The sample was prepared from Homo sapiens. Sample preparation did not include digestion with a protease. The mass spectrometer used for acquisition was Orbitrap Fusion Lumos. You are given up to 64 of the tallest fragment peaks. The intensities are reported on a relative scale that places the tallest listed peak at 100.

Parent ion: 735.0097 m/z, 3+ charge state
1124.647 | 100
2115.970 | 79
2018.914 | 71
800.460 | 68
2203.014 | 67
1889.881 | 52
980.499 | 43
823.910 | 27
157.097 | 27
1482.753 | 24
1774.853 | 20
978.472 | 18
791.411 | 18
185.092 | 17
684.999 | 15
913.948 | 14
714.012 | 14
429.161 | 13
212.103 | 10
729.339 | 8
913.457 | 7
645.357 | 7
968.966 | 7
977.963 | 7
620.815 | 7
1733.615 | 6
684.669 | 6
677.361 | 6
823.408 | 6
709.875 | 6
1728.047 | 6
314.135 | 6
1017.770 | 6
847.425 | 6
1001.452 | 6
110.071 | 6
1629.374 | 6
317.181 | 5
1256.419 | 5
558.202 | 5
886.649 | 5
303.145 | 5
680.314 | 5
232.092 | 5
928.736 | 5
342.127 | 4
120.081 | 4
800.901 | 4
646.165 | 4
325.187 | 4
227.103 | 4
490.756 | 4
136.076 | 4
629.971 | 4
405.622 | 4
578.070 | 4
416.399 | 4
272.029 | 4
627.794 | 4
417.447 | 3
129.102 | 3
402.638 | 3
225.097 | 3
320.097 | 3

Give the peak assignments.
2115.970 [y17] | 2018.914 [y16] | 2203.014 [parent] | 1889.881 [y15] | 980.499 [y8] | 157.097 [a2] | 1482.753 [y12] | 1774.853 [y14] | 791.411 [y13-CH4SO(2+)] | 185.092 [b2] | 429.161 [b4] | 729.339 [parent-NH3(3+)] | 645.357 [y11-CH4SO(2+)] | 620.815 [y10(2+)] | 677.361 [y11(2+)] | 823.408 [y13(2+)] | 314.135 [b3] | 1001.452 [y16-NH3(2+)] | 110.071 [imm. H] | 558.202 [b5] | 303.145 [y2] | 342.127 [int(PED)] | 120.081 [imm. F] | 227.103 [int(PE)] | 490.756 [y8(2+)] | 136.076 [imm. Y] | 225.097 [int(SH)]

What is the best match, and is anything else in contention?
1. SPEDEYELLM[Oxidation]PHRISSHF (prob. 0.99)

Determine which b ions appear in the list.
b2, b3, b4 and b5.

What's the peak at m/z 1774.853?
The peak at m/z 1774.853 is assigned to y14, which represents the last 14 residues (EYELLMPHRISSHF), charge 1+.

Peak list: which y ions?
y2, y8, y10, y11, y12, y13, y14, y15, y16 and y17.